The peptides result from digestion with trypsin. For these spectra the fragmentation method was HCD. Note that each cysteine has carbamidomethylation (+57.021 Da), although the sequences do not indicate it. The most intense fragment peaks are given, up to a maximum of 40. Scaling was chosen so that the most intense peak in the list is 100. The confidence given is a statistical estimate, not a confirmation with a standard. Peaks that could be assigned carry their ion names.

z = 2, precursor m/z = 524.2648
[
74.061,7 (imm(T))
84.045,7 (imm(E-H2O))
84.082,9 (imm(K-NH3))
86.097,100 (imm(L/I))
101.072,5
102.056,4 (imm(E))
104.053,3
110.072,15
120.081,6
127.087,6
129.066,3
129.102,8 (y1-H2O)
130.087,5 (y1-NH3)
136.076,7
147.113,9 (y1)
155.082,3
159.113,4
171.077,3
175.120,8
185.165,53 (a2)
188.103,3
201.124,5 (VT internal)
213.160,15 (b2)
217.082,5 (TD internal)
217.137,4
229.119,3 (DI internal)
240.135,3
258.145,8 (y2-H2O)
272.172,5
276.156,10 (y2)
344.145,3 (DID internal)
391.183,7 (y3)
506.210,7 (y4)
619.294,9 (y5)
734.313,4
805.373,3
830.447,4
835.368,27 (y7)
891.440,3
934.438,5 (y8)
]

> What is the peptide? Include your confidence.
- IVTDIDDEK (99%)

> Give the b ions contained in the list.
b2.